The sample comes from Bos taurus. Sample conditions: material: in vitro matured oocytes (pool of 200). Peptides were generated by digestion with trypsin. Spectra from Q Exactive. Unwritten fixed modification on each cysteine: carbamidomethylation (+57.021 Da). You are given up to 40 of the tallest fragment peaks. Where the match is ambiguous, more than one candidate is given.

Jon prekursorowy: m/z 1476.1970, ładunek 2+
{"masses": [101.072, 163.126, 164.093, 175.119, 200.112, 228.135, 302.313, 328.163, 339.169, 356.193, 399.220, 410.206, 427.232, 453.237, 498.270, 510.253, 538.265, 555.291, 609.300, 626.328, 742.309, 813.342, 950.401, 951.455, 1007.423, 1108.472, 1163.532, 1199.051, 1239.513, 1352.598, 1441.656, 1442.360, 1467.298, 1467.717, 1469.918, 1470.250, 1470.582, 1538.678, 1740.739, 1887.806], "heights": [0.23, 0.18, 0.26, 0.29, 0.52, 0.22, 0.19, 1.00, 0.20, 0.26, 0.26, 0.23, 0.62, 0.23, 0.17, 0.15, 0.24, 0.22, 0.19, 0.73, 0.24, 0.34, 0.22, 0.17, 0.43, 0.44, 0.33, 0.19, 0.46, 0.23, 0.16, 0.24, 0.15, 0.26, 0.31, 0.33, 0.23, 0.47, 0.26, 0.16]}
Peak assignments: y1 at 175.12, y5 at 742.31, y6 at 813.34, y7 at 950.40, y8 at 1007.42, y9 at 1108.47, y10 at 1239.51, y11 at 1352.60, y12 at 1538.68, y14 at 1740.74, y15 at 1887.81, y19^2 at 1163.53, y20^2 at 1199.05, b3 at 328.16, b4 at 427.23, b5 at 555.29, b6 at 626.33, b4-17 at 410.21, b5-17 at 538.27, b6-17 at 609.30, internal QV at 228.14, internal QQV at 356.19, imm. Q at 101.07
Best candidate: AQQVQAPVELFSDWLMTGHACEFMR
ID confidence: 99%
Alternative assignments: n/a
Calculated monoisotopic mass: 2950.3564 Da
Bond coverage: 15 of 24
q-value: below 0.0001
From protein: Protein-arginine deiminase (PADI6, A0AAA9TGP5)
Residues: 456-480
Precursor neutral mass: 2950.379 Da
Stretches of unproven order: A1-Q3, P7-L10, S12-D13, C21-M24